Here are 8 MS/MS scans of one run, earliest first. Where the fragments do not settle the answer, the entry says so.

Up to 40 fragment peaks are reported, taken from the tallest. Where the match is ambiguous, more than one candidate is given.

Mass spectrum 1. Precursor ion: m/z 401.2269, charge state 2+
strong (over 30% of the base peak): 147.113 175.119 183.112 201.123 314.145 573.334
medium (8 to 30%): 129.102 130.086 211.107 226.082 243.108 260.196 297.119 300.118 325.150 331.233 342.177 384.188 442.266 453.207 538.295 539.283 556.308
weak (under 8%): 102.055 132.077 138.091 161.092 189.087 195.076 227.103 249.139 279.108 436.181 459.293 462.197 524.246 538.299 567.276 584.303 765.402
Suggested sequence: EVNQALK [95%]
Chemical formula: C34H60N10O12 | Calculated monoisotopic mass: 800.4392 Da | Matched intensity: 56% | Bond coverage: 5 of 6 | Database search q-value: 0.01
Peaks accounted for: 147.113 [y1] | 260.196 [y2] | 331.233 [y3] | 459.293 [y4] | 573.334 [y5] | 129.102 [y1-18] | 130.086 [y1-17] | 442.266 [y4-17] | 556.308 [y5-17] | 211.107 [b2-18] | 325.150 [b3-18] | 453.207 [b4-18] | 524.246 [b5-18] | 102.055 [a1] | 201.123 [a2] | 243.108 [int(NQ)] | 314.145 [int(NQA)] | 342.177 [int(VNQ)]

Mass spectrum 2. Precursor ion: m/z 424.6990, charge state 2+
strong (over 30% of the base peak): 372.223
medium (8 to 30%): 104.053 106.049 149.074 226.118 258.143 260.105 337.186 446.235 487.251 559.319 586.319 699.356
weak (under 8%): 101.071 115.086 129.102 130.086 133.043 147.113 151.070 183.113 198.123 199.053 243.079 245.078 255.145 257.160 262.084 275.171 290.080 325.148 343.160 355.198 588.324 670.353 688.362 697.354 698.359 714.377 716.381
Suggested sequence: C[Carbamidomethyl]ELSSPR [75%]
Peaks accounted for: 446.235 [y4] | 559.319 [y5] | 688.362 [y6] | 290.080 [b2] | 255.145 [y2-17] | 670.353 [y6-18] | 133.043 [a1] | 262.084 [a2]

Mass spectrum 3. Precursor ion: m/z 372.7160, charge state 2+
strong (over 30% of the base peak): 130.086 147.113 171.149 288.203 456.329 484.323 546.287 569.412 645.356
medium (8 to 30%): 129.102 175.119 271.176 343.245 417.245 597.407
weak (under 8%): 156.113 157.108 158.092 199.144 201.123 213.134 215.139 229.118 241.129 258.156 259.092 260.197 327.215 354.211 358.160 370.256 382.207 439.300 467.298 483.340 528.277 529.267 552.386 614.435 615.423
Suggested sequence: VVDQGVK [45%]
Peaks accounted for: 147.113 [y1] | 546.287 [y5] | 645.356 [y6] | 199.144 [b2] | 129.102 [y1-18] | 130.086 [y1-17] | 528.277 [y5-18] | 529.267 [y5-17] | 171.149 [a2]

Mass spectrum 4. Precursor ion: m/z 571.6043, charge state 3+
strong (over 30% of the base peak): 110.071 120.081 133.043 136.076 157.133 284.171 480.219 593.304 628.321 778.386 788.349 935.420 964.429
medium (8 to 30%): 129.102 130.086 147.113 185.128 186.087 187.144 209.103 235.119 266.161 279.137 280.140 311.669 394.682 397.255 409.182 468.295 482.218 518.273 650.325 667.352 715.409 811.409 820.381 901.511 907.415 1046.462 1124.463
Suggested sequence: AAHEALGQFC[Carbamidomethyl]C[Carbamidomethyl]ALHK [99%]
Chemical formula: C73H113N23O21S2 | Calculated monoisotopic mass: 1711.7923 Da | Matched intensity: 72% | Bond coverage: 12 of 14 | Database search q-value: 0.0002
Peaks accounted for: 147.113 [y1] | 284.171 [y2] | 397.255 [y3] | 468.295 [y4] | 628.321 [y5] | 788.349 [y6] | 394.682 [y6^2+] | 935.420 [y7] | 280.140 [b3] | 409.182 [b4] | 480.219 [b5] | 593.304 [b6] | 650.325 [b7] | 778.386 [b8] | 129.102 [y1-18] | 130.086 [y1-17] | 266.161 [y2-18] | 1046.462 [y8-17] | 157.133 [int(AL-28)] | 185.128 [int(AL)] | 186.087 [int(GQ)] | 209.103 [int(AH)] | 482.218 [int(C[Carbamidomethyl]ALH)] | 110.071 [H immonium] | 120.081 [F immonium] | 133.043 [C(cam) immonium]

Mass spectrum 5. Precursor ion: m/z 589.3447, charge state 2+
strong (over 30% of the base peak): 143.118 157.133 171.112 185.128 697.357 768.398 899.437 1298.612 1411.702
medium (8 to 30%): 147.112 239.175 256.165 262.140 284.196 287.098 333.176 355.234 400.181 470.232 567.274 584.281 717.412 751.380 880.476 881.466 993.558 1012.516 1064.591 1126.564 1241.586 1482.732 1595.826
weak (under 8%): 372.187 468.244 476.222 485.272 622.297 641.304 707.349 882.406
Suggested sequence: no peptide assigned

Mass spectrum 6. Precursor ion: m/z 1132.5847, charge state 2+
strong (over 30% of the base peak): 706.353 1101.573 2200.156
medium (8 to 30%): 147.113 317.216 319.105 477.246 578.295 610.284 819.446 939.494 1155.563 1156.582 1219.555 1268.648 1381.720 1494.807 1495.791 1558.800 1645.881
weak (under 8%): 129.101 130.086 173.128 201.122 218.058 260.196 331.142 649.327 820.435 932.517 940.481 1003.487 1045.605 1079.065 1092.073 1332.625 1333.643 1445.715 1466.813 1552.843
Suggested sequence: TVM[Oxidation]VGDRLDTDILLGATC[Carbamidomethyl]GLK [99%]
Chemical formula: C95H166N26O33S2 | Calculated monoisotopic mass: 2263.1552 Da | Matched intensity: 60% | Bond coverage: 13 of 20 | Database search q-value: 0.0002
Peaks accounted for: 147.113 [y1] | 260.196 [y2] | 317.216 [y3] | 477.246 [y4] | 578.295 [y5] | 649.327 [y6] | 706.353 [y7] | 819.446 [y8] | 932.517 [y9] | 1045.605 [y10] | 1645.881 [y15] | 201.122 [b2] | 1003.487 [b9] | 1219.555 [b11] | 610.284 [b11^2+] | 1332.625 [b12] | 1445.715 [b13] | 1558.800 [b14] | 129.101 [y1-18] | 130.086 [y1-17] | 1155.563 [b11-64] | 1268.648 [b12-64] | 1381.720 [b13-64] | 1494.807 [b14-64] | 173.128 [a2] | 218.058 [int(C[Carbamidomethyl]G)] | 319.105 [int(TC[Carbamidomethyl]G)] | 331.142 [int(C[Carbamidomethyl]GL)]

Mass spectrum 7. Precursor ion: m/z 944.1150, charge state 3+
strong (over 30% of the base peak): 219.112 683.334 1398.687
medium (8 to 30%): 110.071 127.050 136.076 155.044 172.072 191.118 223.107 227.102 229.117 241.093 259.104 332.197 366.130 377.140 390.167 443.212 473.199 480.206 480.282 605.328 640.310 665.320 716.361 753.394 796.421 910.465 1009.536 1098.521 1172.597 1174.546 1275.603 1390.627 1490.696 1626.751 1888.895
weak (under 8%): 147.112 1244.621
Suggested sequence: GNSYDVEVVLQHVDTGNSYLC[Carbamidomethyl]GYLK [90%]
Chemical formula: C124H188N32O42S | Calculated monoisotopic mass: 2829.3280 Da | Matched intensity: 31% | Bond coverage: 10 of 24 | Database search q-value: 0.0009
Peaks accounted for: 147.112 [y1] | 480.282 [y4] | 640.310 [y5] | 753.394 [y6] | 1174.546 [y10] | 1275.603 [y11] | 1390.627 [y12] | 1626.751 [y14] | 172.072 [b2] | 259.104 [b3] | 155.044 [b2-17] | 241.093 [b3-18] | 366.130 [int(SYD)] | 443.212 [int(DVEV)] | 110.071 [H immonium] | 136.076 [Y immonium]

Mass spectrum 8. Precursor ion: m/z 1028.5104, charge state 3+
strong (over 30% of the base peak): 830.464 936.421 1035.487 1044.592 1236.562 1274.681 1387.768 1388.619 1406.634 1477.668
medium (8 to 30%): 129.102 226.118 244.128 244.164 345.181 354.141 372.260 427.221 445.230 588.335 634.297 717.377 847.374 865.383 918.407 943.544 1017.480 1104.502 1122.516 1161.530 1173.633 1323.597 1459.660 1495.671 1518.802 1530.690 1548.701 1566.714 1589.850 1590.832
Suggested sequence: unidentified

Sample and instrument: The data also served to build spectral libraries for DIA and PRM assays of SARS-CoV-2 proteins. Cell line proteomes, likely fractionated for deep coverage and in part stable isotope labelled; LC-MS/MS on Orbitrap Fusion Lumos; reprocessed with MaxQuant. enzyme=trypsin. The experiment used Orbitrap Fusion Lumos as its mass spectrometer.